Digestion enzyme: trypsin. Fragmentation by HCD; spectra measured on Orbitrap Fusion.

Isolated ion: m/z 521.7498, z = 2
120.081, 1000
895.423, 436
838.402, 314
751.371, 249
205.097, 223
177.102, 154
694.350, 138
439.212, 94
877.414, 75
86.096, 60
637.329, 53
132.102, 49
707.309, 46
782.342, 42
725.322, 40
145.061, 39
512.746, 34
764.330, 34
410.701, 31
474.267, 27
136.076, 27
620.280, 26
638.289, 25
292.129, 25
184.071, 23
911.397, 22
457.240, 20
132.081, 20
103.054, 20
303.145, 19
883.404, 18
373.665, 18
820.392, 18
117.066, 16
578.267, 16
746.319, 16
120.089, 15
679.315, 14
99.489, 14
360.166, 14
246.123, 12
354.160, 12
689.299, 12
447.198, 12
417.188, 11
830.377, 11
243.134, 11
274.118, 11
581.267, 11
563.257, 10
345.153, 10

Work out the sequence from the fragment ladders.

The precursor sits at m/z 521.7498 with charge 2+, so the neutral mass is 1041.485 Da.

y ladder from the C-terminus, baseline water + proton = 19.018:
y1 132.102: +113.084 = L/I
y(n) 474.267: +342.165 = a gap that may be R + W (this step gives no order)
y(n) 637.329: +163.062 = Y
y(n) 694.350: +57.021 = G
y(n) 751.371: +57.021 = G
y(n) 838.402: +87.031 = S
y(n) 895.423: +57.021 = G
Gap between the last y ion and the whole peptide (MH+): 147.07 = F

b ions in order from the N-terminus, measured from a proton (1.007):
b2 205.097: +204.090 = a gap that may be F + G (this step gives no order)
b3 292.129: +87.032 = S
b(n) 911.397: +619.268 = an unresolved gap
Gap from the last b ion to MH+ - H2O: 113.08 = L/I

Together the steps give FGSGGY[gap 342.165]L, with each open stretch written as its mass. L is written for L/I.

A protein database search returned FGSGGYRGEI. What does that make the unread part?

- RGE: calculated 342.165, observed 342.165
The whole peptide comes to 1041.488 Da, against 1041.485 measured.

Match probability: 0.99
Peak annotations: {"y1": 132.102, "y4": 474.267, "y5": 637.329, "y6": 694.350, "y7": 751.371, "y8": 838.402, "y9": 895.423, "b2": 205.097, "b3": 292.129, "b9": 911.397, "y2-H2O": 243.134, "y4-NH3": 457.240, "y8-H2O": 820.392, "y8-H2O^2": 410.701, "y9-H2O": 877.414, "y9-H2O^2": 439.212, "b3-H2O": 274.118, "b9-H2O^2": 447.198, "a2": 177.102, "a9": 883.404, "prec-H2O^2": 512.746, "int. GS-CO": 117.066, "int. GS": 145.061, "L/I immonium": 86.096, "F immonium": 120.081, "Y immonium": 136.076}